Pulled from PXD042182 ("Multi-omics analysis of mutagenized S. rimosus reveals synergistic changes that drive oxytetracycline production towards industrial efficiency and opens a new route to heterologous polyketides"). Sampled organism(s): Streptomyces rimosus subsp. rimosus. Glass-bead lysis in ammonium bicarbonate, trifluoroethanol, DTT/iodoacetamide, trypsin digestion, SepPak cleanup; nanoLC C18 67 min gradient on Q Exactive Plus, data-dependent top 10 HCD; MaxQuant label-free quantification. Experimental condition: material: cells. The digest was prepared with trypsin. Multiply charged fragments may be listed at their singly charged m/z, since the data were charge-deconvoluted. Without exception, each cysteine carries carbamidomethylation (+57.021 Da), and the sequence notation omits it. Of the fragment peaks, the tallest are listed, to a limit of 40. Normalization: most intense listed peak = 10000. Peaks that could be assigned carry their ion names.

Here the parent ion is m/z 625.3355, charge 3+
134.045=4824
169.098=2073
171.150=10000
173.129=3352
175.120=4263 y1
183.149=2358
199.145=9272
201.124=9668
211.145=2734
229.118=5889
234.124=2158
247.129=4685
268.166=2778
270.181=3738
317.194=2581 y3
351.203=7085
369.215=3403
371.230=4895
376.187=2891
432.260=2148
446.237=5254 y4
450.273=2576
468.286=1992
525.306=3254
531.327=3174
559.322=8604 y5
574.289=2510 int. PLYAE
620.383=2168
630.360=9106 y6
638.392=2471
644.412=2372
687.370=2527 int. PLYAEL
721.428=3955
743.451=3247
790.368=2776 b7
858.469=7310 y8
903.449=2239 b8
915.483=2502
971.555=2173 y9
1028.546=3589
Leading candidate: TDPLYAELLDLALEAAR
Confidence: 99%
Modifications: none
Calculated monoisotopic mass: 1872.9833 Da
Mass error: +0.7 ppm
Share of listed intensity explained: 30%
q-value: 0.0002
Measured neutral mass: 1872.985 Da
Order taken from the database: T1-E7, D10-L11